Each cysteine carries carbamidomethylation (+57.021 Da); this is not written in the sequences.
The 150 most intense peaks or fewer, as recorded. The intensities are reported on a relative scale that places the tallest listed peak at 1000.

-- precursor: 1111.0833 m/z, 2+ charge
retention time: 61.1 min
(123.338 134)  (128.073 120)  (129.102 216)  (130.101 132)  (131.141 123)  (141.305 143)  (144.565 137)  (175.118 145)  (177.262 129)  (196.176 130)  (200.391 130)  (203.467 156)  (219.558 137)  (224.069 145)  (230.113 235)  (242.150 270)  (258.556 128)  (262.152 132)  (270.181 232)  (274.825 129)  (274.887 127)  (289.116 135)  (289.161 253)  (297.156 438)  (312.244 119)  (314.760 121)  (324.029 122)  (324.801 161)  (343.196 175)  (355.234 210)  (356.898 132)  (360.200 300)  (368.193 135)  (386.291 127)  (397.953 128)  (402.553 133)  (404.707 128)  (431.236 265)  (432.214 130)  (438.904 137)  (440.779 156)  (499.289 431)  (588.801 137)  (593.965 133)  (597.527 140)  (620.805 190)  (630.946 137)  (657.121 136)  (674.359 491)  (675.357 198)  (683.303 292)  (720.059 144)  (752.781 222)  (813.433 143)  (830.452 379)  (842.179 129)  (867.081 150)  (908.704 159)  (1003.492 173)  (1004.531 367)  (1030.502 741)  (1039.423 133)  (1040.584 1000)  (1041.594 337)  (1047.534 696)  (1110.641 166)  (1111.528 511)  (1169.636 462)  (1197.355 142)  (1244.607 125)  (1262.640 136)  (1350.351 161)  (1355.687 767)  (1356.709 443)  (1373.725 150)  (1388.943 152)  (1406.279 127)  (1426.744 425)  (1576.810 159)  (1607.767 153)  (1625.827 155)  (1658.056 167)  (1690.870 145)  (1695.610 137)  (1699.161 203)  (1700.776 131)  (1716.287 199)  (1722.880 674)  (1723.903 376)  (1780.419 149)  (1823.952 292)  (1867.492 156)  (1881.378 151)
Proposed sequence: (carb)-LLQTPAQAGEEPLGVGSVAAGGR
Est. probability: 0.99
Protein match: Histidine--tRNA ligase, cytoplasmic (HARS1, P12081)
Residues: 340-362
Organism: Homo sapiens
Observed mass: 2220.152 Da
Interpreted peaks: y12 = 1040.584, y15 = 1355.687, y19 = 1722.880, y8 = 674.359, y13 = 1169.636, PAQ internal = 297.156, b4 = 499.289, y16 = 1426.744, y10 = 830.452, y12+i = 1041.594, y4 = 360.200, y20 = 1823.952, VAA internal = 242.150, y5 = 431.236, y3 = 289.161, b2 = 270.181, a1 = 129.102, y8+i = 675.357, LQT internal = 343.196, y18 = 1625.827, b13-H2O = 1373.725, y1 = 175.118, y10-NH3 = 813.433, PAQA internal = 368.193

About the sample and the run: Organism: Homo sapiens. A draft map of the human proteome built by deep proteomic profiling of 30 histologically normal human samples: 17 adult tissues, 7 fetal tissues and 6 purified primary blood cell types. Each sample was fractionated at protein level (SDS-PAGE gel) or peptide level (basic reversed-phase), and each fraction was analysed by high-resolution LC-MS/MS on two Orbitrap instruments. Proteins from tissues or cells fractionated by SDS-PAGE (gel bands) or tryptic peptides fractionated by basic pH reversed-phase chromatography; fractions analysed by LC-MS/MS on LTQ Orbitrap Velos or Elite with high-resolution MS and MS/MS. The peptide ions were fragmented by HCD.